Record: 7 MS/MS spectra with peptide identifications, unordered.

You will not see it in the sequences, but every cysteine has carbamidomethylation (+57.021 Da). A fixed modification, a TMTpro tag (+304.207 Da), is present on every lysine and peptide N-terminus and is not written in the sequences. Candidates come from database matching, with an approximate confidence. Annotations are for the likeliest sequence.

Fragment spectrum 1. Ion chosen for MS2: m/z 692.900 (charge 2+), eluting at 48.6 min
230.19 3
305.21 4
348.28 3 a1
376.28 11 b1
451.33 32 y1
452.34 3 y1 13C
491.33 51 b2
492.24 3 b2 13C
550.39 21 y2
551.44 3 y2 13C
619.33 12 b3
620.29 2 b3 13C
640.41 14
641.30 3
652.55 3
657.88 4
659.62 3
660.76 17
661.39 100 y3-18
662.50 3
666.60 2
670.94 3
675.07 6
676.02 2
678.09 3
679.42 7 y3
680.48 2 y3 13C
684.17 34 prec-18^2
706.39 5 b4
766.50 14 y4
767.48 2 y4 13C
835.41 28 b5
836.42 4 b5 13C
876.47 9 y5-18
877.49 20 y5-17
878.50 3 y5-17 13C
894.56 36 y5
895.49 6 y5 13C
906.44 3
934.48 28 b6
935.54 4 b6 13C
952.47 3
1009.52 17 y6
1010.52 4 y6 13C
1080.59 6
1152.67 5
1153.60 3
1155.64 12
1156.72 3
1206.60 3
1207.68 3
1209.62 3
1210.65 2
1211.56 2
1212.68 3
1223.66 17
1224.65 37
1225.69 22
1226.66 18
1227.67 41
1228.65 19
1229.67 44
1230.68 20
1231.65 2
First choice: ADQSEVK
Probability correct: 0.99
Bonds covered: 6 of 6

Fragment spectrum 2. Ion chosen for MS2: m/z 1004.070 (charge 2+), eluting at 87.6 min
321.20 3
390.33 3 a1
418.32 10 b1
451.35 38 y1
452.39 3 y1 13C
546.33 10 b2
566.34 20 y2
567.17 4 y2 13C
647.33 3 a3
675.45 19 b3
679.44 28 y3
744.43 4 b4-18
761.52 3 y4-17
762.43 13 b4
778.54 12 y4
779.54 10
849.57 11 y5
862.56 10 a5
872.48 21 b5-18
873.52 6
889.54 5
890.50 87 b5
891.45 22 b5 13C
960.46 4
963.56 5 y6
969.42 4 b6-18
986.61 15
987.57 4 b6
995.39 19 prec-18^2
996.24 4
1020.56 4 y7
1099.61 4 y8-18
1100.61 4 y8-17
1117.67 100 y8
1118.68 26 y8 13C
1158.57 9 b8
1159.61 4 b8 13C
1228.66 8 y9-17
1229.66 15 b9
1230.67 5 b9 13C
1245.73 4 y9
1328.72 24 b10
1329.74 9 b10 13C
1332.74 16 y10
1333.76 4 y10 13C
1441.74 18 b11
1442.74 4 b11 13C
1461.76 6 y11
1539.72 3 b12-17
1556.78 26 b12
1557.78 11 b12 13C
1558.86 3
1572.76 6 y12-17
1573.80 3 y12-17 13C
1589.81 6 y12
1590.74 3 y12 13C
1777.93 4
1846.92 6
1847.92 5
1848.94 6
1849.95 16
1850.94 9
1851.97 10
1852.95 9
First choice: LQESQPGNAVIDK
Probability correct: 0.99
Bonds covered: 12 of 12

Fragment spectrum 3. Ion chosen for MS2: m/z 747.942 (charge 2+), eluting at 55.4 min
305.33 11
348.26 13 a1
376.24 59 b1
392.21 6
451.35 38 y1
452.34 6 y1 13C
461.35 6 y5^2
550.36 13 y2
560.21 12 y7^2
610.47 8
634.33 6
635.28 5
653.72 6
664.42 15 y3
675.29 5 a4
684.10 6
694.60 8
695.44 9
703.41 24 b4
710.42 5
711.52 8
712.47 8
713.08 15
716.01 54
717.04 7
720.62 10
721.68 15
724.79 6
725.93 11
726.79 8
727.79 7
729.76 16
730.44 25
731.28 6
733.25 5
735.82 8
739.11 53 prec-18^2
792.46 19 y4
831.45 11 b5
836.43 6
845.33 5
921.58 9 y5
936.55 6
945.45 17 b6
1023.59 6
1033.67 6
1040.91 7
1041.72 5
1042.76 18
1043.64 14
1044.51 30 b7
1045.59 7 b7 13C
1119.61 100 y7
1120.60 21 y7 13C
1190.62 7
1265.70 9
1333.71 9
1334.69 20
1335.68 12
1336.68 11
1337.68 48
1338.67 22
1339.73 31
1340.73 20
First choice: APTEQNVK
Probability correct: 0.99
Bonds covered: 6 of 7

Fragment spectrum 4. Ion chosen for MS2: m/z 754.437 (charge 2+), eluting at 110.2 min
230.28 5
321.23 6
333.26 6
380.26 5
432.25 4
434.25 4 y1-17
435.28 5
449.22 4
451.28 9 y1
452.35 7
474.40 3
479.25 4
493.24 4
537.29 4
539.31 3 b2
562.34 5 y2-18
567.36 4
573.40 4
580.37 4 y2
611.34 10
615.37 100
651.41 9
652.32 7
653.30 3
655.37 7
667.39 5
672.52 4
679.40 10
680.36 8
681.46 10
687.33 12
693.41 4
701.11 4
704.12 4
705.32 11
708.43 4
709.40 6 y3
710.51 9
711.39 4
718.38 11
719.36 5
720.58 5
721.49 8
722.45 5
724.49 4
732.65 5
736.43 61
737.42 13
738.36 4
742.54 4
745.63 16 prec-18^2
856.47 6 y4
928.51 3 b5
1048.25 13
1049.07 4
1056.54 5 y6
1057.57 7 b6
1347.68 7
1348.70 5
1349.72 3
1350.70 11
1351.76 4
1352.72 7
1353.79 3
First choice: FSIFEEK
Probability correct: 0.90
Bonds covered: 6 of 6

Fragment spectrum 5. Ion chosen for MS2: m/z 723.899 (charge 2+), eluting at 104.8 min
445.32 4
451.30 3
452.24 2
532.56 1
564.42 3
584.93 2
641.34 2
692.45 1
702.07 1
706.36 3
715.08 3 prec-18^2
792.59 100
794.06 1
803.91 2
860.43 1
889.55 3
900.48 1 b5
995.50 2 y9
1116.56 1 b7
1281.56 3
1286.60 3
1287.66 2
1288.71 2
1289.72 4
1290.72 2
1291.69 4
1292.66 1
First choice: FSTFISEGVR
Probability correct: 0.90
Bonds covered: 3 of 9

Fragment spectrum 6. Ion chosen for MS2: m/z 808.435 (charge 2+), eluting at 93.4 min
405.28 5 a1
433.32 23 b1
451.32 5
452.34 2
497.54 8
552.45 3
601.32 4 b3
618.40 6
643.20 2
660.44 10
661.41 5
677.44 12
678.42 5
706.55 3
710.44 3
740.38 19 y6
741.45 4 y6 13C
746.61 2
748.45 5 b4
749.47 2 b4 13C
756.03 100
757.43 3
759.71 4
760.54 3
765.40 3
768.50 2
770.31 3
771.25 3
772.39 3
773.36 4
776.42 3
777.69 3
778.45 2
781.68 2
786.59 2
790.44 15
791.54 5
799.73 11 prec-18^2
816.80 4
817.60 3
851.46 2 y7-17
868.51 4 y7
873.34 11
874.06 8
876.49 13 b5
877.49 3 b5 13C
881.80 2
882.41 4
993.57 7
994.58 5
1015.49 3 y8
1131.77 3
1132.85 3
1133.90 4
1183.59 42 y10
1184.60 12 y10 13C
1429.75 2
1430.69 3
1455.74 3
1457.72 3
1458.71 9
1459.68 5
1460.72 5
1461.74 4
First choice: QPAFQPPAWNR
Probability correct: 0.95
Bonds covered: 4 of 10

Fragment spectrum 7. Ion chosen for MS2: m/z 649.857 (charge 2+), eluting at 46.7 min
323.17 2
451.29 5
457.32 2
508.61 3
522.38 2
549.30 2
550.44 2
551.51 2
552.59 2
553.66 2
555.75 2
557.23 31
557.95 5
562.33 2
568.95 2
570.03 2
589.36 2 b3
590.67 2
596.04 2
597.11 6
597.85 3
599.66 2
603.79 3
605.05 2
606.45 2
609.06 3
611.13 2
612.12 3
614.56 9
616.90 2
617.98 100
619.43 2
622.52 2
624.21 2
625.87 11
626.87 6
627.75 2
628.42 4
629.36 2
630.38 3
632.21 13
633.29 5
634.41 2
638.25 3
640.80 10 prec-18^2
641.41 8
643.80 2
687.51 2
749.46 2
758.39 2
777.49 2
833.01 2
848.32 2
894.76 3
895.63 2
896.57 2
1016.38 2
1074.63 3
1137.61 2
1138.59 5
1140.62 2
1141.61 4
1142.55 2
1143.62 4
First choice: NAVTSM(ox)SIR
Probability correct: 0.90
Bonds covered: 1 of 8

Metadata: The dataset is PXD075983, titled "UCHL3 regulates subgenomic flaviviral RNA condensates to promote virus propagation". The sample originates from Homo sapiens. Sample conditions: strain: HEK293; material: streptavidin pulldown of cell lysate; extract: biotinylated proteins (BASU proximity labelling, streptavidin enrichment); mixed conditions: ZIKV sfRNA-BoxB or control RNA motif, Zika virus or mock infection. Proteolytic enzyme: trypsin. Recorded with CID fragmentation (instrument: Q Exactive HF). The fragment scans are low resolution (about ±0.5 m/z).